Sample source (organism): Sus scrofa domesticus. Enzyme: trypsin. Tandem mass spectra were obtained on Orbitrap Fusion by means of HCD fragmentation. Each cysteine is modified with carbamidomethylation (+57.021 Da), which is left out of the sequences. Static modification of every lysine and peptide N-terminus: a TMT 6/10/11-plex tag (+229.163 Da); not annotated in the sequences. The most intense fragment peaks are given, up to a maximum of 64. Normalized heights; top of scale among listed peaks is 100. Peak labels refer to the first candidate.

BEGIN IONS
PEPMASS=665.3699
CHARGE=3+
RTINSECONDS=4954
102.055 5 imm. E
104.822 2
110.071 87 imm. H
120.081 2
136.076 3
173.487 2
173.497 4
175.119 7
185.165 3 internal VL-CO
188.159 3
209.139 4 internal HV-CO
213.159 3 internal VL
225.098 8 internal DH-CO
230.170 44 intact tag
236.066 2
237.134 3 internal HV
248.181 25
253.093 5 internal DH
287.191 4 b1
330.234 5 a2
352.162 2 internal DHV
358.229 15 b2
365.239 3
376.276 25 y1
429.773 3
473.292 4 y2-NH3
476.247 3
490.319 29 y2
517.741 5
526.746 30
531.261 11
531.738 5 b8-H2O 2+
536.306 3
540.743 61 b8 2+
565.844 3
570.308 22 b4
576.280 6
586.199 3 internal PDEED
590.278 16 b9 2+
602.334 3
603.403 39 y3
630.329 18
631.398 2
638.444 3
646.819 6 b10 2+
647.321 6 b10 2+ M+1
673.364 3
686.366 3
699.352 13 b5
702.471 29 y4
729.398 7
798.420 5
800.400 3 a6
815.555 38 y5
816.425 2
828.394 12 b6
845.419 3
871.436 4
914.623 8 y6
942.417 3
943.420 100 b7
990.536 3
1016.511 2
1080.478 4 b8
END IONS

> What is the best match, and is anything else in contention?
GAPDEEDHVLVLNK - very strong, 99%

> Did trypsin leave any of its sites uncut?
Zero missed sites.